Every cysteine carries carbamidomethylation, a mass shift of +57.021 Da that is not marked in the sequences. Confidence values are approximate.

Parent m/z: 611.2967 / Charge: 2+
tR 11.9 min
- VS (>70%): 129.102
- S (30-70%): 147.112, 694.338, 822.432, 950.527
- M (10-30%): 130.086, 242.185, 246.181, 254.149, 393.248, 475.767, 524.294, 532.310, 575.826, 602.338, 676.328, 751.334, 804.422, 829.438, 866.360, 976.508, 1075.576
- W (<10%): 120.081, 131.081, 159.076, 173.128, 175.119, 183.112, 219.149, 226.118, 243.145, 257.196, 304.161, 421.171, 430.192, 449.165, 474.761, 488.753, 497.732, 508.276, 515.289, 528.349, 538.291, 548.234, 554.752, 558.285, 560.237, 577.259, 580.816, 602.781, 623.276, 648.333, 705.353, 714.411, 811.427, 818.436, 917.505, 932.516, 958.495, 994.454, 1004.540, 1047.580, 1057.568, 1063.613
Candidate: LNKDQW[+3.9949]EER
ID confidence: 0.40
Competing matches: something unlisted (0.60)
Observed mass: 1220.579 Da
Interpreted peaks:
ion	m/z
y1	175.119
y2	304.161
y7^2+	497.732
y8^2+	554.752
precursor-NH3^2+	602.781
y4	623.276
y5	751.334
y6	866.360
y7	994.454

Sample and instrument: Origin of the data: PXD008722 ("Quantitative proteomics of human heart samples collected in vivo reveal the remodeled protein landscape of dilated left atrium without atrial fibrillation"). The sample was obtained from Homo sapiens. The digest was prepared with trypsin. The measurements used Q Exactive as the mass spectrometer and HCD for fragmentation.